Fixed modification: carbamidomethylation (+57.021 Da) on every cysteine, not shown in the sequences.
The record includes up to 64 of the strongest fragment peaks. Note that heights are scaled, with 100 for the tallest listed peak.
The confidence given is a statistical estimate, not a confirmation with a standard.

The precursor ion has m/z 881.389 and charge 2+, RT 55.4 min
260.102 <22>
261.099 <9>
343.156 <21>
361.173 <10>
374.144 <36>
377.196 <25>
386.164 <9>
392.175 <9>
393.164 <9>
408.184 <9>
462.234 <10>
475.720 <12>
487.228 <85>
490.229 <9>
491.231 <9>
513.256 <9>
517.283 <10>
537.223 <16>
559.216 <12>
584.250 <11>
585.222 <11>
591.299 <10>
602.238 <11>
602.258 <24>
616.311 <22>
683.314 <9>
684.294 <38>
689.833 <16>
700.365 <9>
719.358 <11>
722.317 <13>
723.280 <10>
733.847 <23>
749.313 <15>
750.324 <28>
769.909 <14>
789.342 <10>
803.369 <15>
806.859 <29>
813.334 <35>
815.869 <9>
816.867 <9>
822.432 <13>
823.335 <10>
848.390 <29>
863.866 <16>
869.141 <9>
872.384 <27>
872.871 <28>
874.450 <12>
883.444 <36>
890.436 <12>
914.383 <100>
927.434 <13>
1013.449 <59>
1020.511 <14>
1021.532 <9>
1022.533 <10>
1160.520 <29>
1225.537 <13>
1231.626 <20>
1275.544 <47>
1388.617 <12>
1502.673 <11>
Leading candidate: MQNLDFVTEFCTEK
P(correct): 0.99
Modifications: only the fixed ones | Molecular formula: C76H116N18O26S2 | Matched intensity: 59% | Backbone bonds with an ion: 11 of 13 | Neutral mass: 1760.763 Da | Cleavage: one end was not made by the enzyme | Order not shown by the fragments: T12-K14
Peak identities: 377.196 (y_3+), 537.223 (y_4+), 684.294 (y_5+), 813.334 (y_6+), 914.383 (y_7+), 1013.449 (y_8+), 1160.520 (y_9+), 1275.544 (y_10+), 1388.617 (y_11+), 1502.673 (y_12+), 815.869 (y_13++), 260.102 (b_2+), 374.144 (b_3+), 487.228 (b_4+), 602.258 (b_5+), 749.313 (b_6+), 848.390 (b_7+), 1225.537 (b_10+), 806.859 (y_13-H2O++), 584.250 (b_5-H2O+), 585.222 (b_5-NH3+), 872.384 (prec-H2O++), 872.871 (prec-NH3++), 343.156 (int. NLD)

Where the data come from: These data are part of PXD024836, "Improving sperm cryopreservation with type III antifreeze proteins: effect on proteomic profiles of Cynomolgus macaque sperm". Conditions of this sample: organism: Macaca fascicularis; material: sperm. The peptides result from digestion with trypsin. MS/MS acquired on timsTOF Pro.